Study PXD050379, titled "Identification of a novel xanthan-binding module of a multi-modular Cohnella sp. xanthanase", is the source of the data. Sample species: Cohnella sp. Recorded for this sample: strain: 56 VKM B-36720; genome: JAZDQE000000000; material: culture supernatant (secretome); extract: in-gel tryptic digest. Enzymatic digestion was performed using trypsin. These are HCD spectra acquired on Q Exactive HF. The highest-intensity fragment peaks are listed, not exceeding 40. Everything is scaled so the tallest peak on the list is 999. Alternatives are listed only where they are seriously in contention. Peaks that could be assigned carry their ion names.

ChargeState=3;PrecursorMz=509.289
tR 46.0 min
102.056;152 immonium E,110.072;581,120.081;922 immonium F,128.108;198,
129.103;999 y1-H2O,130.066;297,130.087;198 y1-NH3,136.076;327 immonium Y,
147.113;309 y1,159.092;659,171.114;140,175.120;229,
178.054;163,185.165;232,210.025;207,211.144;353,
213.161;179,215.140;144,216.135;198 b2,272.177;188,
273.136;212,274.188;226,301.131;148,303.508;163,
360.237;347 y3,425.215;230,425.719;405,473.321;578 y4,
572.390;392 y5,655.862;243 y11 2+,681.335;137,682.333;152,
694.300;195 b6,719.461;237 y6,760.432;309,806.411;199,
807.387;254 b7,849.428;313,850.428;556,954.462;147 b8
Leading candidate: SKAEYDLFVIGRK
Assignment confidence: confident
Modifications: none
Molecular formula: C70H112N18O20
Calculated monoisotopic mass: 1524.8300 Da
Bond coverage: 7 of 12
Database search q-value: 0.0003
From protein: ATP synthase gamma chain (atpG, A0ABT6TTS4)
Measured neutral mass: 1524.845 Da
Residues the ladder does not order: S1-K2, A3-D6, G11-R12